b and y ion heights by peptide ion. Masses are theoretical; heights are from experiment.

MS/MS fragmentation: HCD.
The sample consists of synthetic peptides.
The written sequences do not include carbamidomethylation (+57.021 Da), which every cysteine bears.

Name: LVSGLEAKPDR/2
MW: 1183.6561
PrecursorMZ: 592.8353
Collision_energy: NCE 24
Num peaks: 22
175.119 12 y1
213.160 20 b2
300.192 3 b3
357.213 4 b4
358.190 1 y6^2
387.199 19 y3
414.732 2 y7^2
443.243 10 y8^2
470.297 5 b5
486.759 100 y9^2
515.294 9 y4
536.293 20 y10^2
586.331 19 y5
599.340 7 b6
670.377 5 b7
715.373 23 y6
798.472 3 b8
828.457 5 y7
885.479 10 y8
972.511 59 y9
1010.552 10 b10
1071.579 2 y10

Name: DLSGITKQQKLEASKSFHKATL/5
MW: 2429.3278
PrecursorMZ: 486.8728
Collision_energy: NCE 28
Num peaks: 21
132.102 34 y1
229.118 42 b2
233.150 6 y2
285.174 3 y5^2
402.224 9 y7^2
444.582 9 y12^3
466.272 8 y8^2
487.280 49 y13^3
529.967 5 y14^3
545.306 13 y10^2
572.653 8 y15^3
609.828 25 y11^2
615.351 25 y16^3
649.034 100 y17^3
666.370 34 y12^2
686.728 17 y18^3
705.736 15 y19^3
716.409 4 y6
734.746 9 y20^3
803.441 7 y7
858.476 4 y15^2

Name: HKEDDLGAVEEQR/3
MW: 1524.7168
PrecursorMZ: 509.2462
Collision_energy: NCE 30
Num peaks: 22
175.119 10 y1
266.161 3 b2
303.178 17 y2
313.132 6 b5^2
330.669 10 y5^2
369.674 7 b6^2
394.698 2 y7^2
395.204 3 b3
398.185 3 b7^2
432.220 35 y3
433.704 24 b8^2
483.238 3 b9^2
508.754 72 y9^2
510.231 9 b4
561.263 100 y4
625.258 13 b5
660.331 50 y5
731.368 18 y6
738.342 13 b6
788.390 42 y7
795.363 24 b7
866.400 29 b8

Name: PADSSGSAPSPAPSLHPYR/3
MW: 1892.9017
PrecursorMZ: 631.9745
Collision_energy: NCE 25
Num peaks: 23
169.097 18 b2
284.124 21 b3
371.156 7 b4
435.235 100 y3
458.188 8 b5
519.280 64 y9^2
572.294 17 y4
611.322 59 y11^2
646.841 15 y12^2
673.279 19 b8
690.357 11 y13^2
718.868 12 y14^2
730.344 9 b16^2
762.384 20 y15^2
772.410 11 y6
805.900 12 y16^2
857.364 23 b10
863.413 31 y17^2
869.463 74 y7
898.932 12 y18^2
940.500 8 y8
1025.453 16 b12
1037.553 22 y9

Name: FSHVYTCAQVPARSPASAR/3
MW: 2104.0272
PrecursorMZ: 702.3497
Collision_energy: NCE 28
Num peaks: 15
175.119 2 y1
372.167 19 b3
456.754 2 y9^2
471.235 11 b4
570.318 2 y11^2
588.310 1 y6
605.836 4 y12^2
634.298 3 b5
681.319 1 b12^2
685.852 6 y13^2
736.375 26 y14^2
817.907 100 y15^2
867.441 50 y16^2
935.971 4 y17^2
965.965 2 b18^2

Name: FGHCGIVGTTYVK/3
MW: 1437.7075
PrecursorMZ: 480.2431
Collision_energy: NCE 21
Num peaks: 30
147.113 3 y1
205.097 1 b2
246.181 2 y2
255.650 1 y4^2
280.108 1 b5^2
306.174 3 y5^2
334.684 3 y6^2
336.650 20 b6^2
342.156 1 b3
384.219 21 y7^2
386.184 19 b7^2
409.245 4 y3
414.695 3 b8^2
440.761 1 y8^2
465.219 2 b9^2
502.187 1 b4
510.292 11 y4
515.742 1 b10^2
549.287 1 y10^2
559.208 7 b5
597.274 1 b11^2
611.340 14 y5
668.361 100 y6
672.292 64 b6
767.430 31 y7
771.361 7 b7
828.382 2 b8
880.514 1 y8
1097.566 1 y10
1193.541 1 b11

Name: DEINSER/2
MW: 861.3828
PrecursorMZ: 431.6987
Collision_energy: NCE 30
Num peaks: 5
175.119 42 y1
245.077 72 b2
391.194 26 y3
505.237 100 y4
618.321 95 y5

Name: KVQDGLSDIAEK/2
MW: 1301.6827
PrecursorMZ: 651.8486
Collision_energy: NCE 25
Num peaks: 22
147.113 34 y1
228.171 21 b2
276.155 24 y2
347.193 29 y3
356.229 12 b3
460.277 50 y4
471.256 79 b4
514.275 18 b10^2
538.267 14 y10^2
575.304 4 y5
587.801 12 y11^2
641.362 11 b6
662.336 23 y6
775.420 5 y7
832.441 77 y8
843.421 54 b8
947.468 36 y9
956.505 18 b9
1027.542 30 b10
1075.527 100 y10
1156.584 38 b11
1174.595 51 y11

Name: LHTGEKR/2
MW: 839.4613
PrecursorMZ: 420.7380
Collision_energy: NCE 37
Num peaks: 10
175.119 71 y1
251.150 85 b2
303.214 54 y2
352.198 3 b3
364.196 19 y6^2
432.257 3 y3
489.278 33 y4
538.262 3 b5
590.326 100 y5
727.385 7 y6

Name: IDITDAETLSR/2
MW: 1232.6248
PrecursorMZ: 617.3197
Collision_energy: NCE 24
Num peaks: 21
175.119 3 y1
229.118 46 b2
262.151 9 y2
342.202 20 b3
375.235 5 y3
443.250 14 b4
446.722 2 y8^2
476.283 14 y4
503.264 21 y9^2
558.277 6 b5
560.778 1 y10^2
605.325 22 y5
629.314 3 b6
676.362 29 y6
758.357 3 b7
791.389 61 y7
859.404 1 b8
892.437 100 y8
972.488 1 b9
1005.521 41 y9
1120.548 28 y10

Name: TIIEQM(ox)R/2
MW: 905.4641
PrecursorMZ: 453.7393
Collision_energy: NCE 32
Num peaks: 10
175.119 9 y1
215.139 46 b2
322.154 3 y2
328.223 1 b3
346.673 10 y5^2
403.215 1 y6^2
450.213 18 y3
579.255 41 y4
692.340 100 y5
805.424 2 y6